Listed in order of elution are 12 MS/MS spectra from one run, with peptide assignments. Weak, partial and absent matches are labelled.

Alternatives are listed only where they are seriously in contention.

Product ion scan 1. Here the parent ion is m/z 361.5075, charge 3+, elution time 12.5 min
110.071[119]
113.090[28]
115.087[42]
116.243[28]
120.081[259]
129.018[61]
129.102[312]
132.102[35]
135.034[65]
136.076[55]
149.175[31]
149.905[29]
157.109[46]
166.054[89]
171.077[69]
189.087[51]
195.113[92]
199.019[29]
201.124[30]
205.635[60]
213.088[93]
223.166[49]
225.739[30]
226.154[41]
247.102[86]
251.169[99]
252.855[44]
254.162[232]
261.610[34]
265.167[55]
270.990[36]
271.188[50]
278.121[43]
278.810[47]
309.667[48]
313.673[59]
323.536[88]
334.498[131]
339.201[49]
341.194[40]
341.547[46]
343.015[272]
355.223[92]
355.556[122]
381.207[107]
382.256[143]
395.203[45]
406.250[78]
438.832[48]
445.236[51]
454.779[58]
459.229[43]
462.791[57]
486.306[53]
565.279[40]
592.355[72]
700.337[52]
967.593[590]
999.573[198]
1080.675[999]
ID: RPRESYQM(ox)
Conf.: 90%
Other possibilities: none
Molecular formula: C44H71N15O15S
Monoisotopic mass: 1081.4975 Da
Share of listed intensity explained: 10%
Observed mass: 1081.501 Da
Fragment assignments:
b2	254.162
y1	166.054
b3++	205.635
b5++	313.673
imm. Y	136.076
b6++	395.203
b7++	459.229

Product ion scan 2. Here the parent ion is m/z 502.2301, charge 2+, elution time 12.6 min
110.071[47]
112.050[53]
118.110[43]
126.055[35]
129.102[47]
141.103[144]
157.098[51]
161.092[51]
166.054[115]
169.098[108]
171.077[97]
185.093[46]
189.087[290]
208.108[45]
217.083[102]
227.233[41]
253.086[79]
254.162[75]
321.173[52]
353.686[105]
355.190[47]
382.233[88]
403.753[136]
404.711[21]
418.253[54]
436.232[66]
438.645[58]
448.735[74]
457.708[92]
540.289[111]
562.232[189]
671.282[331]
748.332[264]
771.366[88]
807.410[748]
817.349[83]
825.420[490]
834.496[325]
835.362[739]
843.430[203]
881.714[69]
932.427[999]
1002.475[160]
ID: APSSVAHTSM(ox)
Conf.: 99%
Other possibilities: none
Molecular formula: C40H66N12O16S
Monoisotopic mass: 1002.4440 Da
Share of listed intensity explained: 33%
Observed mass: 1002.446 Da
Fragment assignments:
y8	835.362
y2-CH4SO	189.087
y7	748.332
y5	562.232
a2	141.103
y1	166.054
b2	169.098
y9-H2O++	457.708
y8-CH4SO	771.366
y8-H2O	817.349
y2	253.086
internal-PS-CO	157.098
imm. H	110.071
internal-PS	185.093

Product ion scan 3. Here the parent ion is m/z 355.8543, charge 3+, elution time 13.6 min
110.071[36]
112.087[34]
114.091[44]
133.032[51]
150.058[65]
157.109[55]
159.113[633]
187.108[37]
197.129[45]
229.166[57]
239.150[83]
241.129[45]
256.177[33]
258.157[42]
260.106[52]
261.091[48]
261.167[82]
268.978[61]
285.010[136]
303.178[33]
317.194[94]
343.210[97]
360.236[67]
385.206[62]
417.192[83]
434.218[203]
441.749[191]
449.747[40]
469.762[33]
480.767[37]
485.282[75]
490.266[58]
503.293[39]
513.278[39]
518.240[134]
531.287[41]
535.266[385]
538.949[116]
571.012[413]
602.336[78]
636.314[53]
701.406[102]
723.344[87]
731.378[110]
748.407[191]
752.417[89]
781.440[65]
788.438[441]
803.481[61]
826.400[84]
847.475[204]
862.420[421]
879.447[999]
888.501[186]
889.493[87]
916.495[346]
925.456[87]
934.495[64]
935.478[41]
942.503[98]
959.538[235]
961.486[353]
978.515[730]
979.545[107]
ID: SVRSTTRQM
Conf.: 99%
Other possibilities: none
Molecular formula: C41H76N16O15S
Monoisotopic mass: 1064.5397 Da
Share of listed intensity explained: 61%
Observed mass: 1064.541 Da
Fragment assignments:
y7	879.447
y8	978.515
a2	159.113
b7	788.438
y7-NH3	862.420
y4	535.266
y8-NH3	961.486
b8	916.495
y3	434.218
a8	888.501
y4-NH3	518.240
b3	343.210
y6	723.344
y3-NH3	417.192
y1	150.058
y5	636.314
y2-H2O	260.106
y2-NH3	261.091
internal-TR	258.157
b5	531.287
b8-H2O++	449.747
a5	503.293
b5-H2O	513.278
b2	187.108
imm. R-NH3	112.087
internal-VR	256.177

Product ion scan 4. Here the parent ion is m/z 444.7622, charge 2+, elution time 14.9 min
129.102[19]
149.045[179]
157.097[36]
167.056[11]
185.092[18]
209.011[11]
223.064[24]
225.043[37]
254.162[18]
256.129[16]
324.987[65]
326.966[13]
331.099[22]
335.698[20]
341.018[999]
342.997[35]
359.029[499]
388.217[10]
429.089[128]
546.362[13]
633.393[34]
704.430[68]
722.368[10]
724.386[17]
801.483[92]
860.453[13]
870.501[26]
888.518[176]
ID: SPASSKAKL
Conf.: 90%
Other possibilities: none
Molecular formula: C38H69N11O13
Monoisotopic mass: 887.5076 Da
Share of listed intensity explained: 17%
Observed mass: 887.510 Da
Fragment assignments:
precursor	888.518
y8	801.483
y7	704.430
a2	157.097
y6	633.393
b2	185.092
b3	256.129
y5	546.362

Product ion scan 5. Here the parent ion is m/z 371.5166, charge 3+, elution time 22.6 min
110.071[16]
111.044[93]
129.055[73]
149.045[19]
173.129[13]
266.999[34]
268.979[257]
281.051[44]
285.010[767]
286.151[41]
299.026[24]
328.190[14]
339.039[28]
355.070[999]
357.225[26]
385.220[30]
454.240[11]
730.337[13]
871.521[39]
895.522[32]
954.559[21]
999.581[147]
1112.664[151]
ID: REVSEEHNL
Conf.: 90%
Other possibilities: none
Molecular formula: C45H73N15O18
Monoisotopic mass: 1111.5258 Da
Share of listed intensity explained: 5%
Observed mass: 1111.528 Da
Fragment assignments:
b2	286.151
b3	385.220
a3	357.225
imm. H	110.071
b6	730.337
b4-H2O	454.240

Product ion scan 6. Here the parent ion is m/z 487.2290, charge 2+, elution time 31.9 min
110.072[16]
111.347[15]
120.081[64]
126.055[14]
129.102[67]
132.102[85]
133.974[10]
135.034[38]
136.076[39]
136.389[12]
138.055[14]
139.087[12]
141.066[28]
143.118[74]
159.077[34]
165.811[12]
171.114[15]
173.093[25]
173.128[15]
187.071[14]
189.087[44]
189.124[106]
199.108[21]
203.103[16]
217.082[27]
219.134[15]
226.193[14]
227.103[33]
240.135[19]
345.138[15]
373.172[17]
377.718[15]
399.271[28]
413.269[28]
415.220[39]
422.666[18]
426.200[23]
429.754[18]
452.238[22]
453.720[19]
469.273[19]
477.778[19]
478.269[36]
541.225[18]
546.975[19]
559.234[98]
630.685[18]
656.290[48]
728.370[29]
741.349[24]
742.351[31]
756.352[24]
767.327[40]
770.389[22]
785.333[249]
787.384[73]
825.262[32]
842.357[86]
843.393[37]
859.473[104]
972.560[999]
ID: GEKEDPEGL
Conf.: 99%
Other possibilities: none
Molecular formula: C40H64N10O18
Monoisotopic mass: 972.4400 Da
Share of listed intensity explained: 30%
Observed mass: 972.443 Da
Fragment assignments:
b7	785.333
y2	189.124
b5	559.234
b8	842.357
y1	132.102
y7	787.384
b6	656.290
b7-H2O	767.327
y4	415.220
a2	159.077
b4-H2O	426.200
b5-H2O	541.225
internal-KED	373.172
y2-H2O	171.114
b2	187.071

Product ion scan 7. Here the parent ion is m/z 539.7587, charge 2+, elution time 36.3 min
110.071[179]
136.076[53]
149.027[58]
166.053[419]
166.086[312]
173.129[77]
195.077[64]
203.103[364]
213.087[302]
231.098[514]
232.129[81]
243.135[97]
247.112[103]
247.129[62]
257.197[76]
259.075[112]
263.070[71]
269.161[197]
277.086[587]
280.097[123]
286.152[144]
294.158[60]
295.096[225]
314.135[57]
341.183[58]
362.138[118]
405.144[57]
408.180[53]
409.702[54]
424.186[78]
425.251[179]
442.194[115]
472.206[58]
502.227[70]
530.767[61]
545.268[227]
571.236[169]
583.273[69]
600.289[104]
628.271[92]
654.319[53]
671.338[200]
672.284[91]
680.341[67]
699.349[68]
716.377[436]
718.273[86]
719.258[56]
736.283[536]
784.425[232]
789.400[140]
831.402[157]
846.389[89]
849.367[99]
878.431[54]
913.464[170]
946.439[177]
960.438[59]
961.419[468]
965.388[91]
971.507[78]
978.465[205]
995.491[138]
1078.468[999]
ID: TQEQLALEM(ox)
Conf.: 75%
Other possibilities: KEDINAIEM(ox) - 5%; GTIDVNALEM(ox) - 5%
Observed mass: 1077.503 Da
Fragment assignments for the leading candidate:
y2-H2O	277.086
y2-CH4SO	231.098
y1	166.053
b2-NH3	213.087
b7	784.425
y2	295.096
b6	671.338
b8	913.464
b5-NH3	583.273
y8-NH3	960.438
y3	408.180

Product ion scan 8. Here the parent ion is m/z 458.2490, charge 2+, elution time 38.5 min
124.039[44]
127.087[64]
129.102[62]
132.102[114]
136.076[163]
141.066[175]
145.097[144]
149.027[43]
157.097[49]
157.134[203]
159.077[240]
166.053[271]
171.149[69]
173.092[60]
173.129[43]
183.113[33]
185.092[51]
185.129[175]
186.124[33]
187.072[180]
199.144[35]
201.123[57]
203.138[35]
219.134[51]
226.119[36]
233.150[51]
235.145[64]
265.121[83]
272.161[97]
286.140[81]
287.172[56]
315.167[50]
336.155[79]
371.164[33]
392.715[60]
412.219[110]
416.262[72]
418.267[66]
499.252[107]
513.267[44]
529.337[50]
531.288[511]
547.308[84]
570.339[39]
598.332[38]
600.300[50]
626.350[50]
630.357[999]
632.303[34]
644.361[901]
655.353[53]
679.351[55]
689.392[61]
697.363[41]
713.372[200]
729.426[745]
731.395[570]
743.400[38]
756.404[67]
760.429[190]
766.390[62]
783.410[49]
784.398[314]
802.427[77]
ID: GEVVDRGAI
Conf.: 99%
Other possibilities: none
Molecular formula: C38H66N12O14
Monoisotopic mass: 914.4821 Da
Share of listed intensity explained: 42%
Observed mass: 914.483 Da
Fragment assignments:
y6	630.357
y7	729.426
y5	531.288
b8	784.398
a2	159.077
b2	187.072
y2-H2O	185.129
y1	132.102
b3	286.140
y4	416.262
internal-VV-CO	171.149
a8	756.404
b8-H2O	766.390
y2	203.138
internal-VV	199.144
Apparently also in the isolation window: GPASRVSQL (2+), giving b3 226.119, b7 655.353, y6 689.392, y7 760.429, b8 783.410

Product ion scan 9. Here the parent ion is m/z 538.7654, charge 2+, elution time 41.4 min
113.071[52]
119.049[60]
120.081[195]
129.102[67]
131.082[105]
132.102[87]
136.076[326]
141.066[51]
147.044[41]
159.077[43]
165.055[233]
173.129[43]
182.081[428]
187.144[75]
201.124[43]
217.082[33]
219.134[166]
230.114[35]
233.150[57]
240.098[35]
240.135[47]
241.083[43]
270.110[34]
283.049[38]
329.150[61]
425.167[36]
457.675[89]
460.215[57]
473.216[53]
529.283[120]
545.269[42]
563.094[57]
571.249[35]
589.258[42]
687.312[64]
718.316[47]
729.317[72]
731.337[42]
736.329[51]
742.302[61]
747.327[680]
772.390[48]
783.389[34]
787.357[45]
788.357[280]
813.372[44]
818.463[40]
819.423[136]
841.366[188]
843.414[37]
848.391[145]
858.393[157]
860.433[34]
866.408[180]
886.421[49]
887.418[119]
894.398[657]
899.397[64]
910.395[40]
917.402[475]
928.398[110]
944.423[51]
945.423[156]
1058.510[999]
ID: QEEDRTVSL
Conf.: 90%
Other possibilities: none
Molecular formula: C43H73N13O19
Monoisotopic mass: 1075.5146 Da
Share of listed intensity explained: 16%
Observed mass: 1075.516 Da
Fragment assignments:
b7-NH3	841.366
y2	219.134
b7	858.393
b8	945.423
y7	819.423
b8-NH3	928.398
y1	132.102
b6-NH3	742.302
b8++	473.216
y2-H2O	201.124
b2-NH3	241.083
a2	230.114
b2-H2O	240.098
Apparently also in the isolation window: GTETRSDFY (2+), giving b2 159.077, y1 182.081, y2 329.150, b5 545.269, y5 687.312, b7 747.327, y6 788.357, b8 894.398, y7 917.402

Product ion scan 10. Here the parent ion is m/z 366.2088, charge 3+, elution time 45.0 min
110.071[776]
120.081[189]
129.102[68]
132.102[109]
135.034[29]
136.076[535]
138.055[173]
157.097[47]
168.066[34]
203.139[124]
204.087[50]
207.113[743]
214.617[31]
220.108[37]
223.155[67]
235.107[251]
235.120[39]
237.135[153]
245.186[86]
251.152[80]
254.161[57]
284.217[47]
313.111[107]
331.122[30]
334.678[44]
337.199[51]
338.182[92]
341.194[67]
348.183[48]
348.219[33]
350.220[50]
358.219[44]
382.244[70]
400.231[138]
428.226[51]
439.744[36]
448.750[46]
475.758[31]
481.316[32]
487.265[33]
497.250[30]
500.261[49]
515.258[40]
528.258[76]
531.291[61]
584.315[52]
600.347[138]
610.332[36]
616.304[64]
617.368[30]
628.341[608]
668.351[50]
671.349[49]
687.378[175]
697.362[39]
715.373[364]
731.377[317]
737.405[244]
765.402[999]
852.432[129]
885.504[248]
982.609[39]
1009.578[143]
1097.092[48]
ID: SPRSSTVHIL
Conf.: 99%
Other possibilities: none
Molecular formula: C47H81N15O15
Monoisotopic mass: 1095.6037 Da
Share of listed intensity explained: 37%
Observed mass: 1095.605 Da
Fragment assignments:
imm. H	110.071
internal-PRSSTV	628.341
b7	715.373
a7	687.378
y9	1009.578
a4	400.231
b8	852.432
y1	132.102
internal-TVH	338.182
y2	245.186
y3	382.244
b3	341.194
b6	616.304
b4	428.226
y9+++	337.199
internal-VHI	350.220
a2	157.097
b5	515.258
b7-H2O	697.362
a5	487.265
y4	481.316
b4++	214.617
b5-H2O	497.250

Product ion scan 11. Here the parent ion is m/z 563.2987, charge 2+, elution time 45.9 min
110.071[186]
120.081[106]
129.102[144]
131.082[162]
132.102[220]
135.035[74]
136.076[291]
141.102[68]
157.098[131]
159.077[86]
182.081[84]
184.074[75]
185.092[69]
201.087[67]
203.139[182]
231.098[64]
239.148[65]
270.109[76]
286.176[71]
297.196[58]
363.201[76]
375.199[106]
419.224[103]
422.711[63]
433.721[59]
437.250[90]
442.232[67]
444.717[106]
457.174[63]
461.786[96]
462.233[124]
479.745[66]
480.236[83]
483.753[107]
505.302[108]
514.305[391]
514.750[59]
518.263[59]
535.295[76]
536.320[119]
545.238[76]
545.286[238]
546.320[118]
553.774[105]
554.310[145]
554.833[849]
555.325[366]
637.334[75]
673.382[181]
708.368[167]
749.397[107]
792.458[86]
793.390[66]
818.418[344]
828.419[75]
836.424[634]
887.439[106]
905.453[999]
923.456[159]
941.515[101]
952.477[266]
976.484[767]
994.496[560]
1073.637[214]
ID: SPITHTAQSAL
Conf.: 99%
Other possibilities: none
Molecular formula: C48H80N14O17
Monoisotopic mass: 1124.5826 Da
Share of listed intensity explained: 44%
Observed mass: 1124.583 Da
Fragment assignments:
b9-H2O	905.453
b10-H2O	976.484
b8	836.424
b10	994.496
b8-H2O	818.418
y1	132.102
imm. H	110.071
y2	203.139
b7	708.368
internal-SA-CO	131.082
b9	923.456
a2	157.098
b9++	462.233
internal-SA	159.077
y8	828.419
b6	637.334
b2	185.092

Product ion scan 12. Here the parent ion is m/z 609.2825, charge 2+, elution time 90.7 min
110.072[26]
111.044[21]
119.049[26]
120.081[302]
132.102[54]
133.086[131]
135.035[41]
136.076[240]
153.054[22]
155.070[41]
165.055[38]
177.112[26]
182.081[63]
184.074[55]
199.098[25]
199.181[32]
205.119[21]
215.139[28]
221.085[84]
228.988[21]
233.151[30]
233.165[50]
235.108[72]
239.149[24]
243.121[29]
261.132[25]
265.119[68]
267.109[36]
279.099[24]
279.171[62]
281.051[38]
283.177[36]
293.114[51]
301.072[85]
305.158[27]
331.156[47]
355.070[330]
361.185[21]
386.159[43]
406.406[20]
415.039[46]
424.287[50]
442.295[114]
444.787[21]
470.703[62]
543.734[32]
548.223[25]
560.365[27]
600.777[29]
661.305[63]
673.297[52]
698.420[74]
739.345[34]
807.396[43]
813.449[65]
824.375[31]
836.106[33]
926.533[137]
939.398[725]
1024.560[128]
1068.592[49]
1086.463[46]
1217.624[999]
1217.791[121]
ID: HEHGSLYDFL
Conf.: 99%
Other possibilities: none
Molecular formula: C56H76N14O17
Monoisotopic mass: 1216.5513 Da
Share of listed intensity explained: 32%
Observed mass: 1216.550 Da
Fragment assignments:
b8	939.398
imm. F	120.081
imm. Y	136.076
b6	661.305
y2	279.171
y1	132.102
b6++	331.156
b9	1086.463
b3-H2O	386.159
b2	267.109
b9++	543.734
b7	824.375
precursor-NH3++	600.777
imm. H	110.072
b5	548.223

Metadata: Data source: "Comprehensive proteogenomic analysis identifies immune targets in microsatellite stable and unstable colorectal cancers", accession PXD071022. The specimen is from Homo sapiens. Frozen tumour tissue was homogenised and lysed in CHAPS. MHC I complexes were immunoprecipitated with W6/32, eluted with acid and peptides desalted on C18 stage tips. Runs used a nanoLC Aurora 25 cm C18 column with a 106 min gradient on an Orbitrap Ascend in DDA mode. Recorded for this sample: material: primary tumor tissue (colon); clinical group: colorectal adenocarcinoma; extract: HLA class I peptides (W6/32 immunoprecipitation). No protease digestion was performed before the peptides were measured. Data were collected on Orbitrap Ascend.